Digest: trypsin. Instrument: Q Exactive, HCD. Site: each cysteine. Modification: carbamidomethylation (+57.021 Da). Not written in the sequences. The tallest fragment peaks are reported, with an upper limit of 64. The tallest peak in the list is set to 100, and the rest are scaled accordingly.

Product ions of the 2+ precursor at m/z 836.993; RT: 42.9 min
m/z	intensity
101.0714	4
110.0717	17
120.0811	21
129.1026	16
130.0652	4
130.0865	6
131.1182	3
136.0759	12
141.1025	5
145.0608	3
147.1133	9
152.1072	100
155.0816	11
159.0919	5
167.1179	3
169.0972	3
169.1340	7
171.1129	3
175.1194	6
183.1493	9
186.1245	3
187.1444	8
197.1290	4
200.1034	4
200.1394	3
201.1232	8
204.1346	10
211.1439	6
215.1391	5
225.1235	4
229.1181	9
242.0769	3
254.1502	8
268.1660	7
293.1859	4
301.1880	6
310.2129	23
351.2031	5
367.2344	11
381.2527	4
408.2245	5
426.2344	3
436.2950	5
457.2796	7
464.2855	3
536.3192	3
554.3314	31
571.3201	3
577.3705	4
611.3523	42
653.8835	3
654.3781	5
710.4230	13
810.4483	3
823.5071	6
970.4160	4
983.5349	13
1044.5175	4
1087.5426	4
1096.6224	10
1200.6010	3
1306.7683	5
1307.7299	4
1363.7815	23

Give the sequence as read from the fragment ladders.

For the precursor at m/z 836.993 in charge state 2+, the neutral mass is 1671.971 Da.

With water plus a proton (19.018) as the starting point, the y ladder from the C-terminus reads:
y1 147.1133: +128.0955 = K
y2 204.1346: +57.0213 = G
y ion 457.2796: +253.1450 = a mass that would fit P + R
y ion 554.3314: +97.0518 = P
y ion 611.3523: +57.0209 = G
y ion 710.4230: +99.0707 = V
y ion 823.5071: +113.0841 = L/I
y ion 983.5349: +160.0278 = C(+57.02)
y ion 1096.6224: +113.0875 = L/I
y ion 1306.7683: +210.1459 = a mass that would fit L/I + P
y ion 1363.7815: +57.0132 = G
Delta (MH+ - last y): 309.20 = a gap of unknown composition

b ladder from the N-terminus, baseline proton = 1.007:
b ion 310.2129: +309.2056 = a gap of unknown composition
b ion 367.2344: +57.0215 = G
b ion 464.2855: +97.0511 = P
b ion 577.3705: +113.0850 = L/I

Reading, N- to C-terminus: [309.2056]GPLLCLVGP[253.1450]GK (unresolved stretches are given as masses). Read L as L or I.

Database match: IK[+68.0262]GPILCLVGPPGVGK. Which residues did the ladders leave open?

309.2056 = IK[+68.0262] (calculated 309.205)
253.1450 = PGV (calculated 253.143)
Calculated mass 1671.975 Da; observed 1671.971 Da.

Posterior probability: 99%
Peak identities: {"611.3523": "y7", "554.3314": "y6", "1363.7815": "y14", "310.2129": "b2", "129.1026": "y1-H2O", "983.5349": "y10", "710.4230": "y8", "367.2344": "b3", "1096.6224": "y11", "204.1346": "y2", "147.1133": "y1", "254.1502": "internal VGP", "457.2796": "y5", "268.1660": "internal GPI", "130.0865": "y1-NH3", "823.5071": "y9", "351.2031": "internal K[+68.0262]GP", "436.2950": "a4", "408.2245": "internal PPGVG", "1306.7683": "y13", "381.2527": "internal GPIL", "293.1859": "b2-NH3", "577.3705": "b5", "464.2855": "b4", "653.8835": "y13(2+)", "186.1245": "y2-H2O"}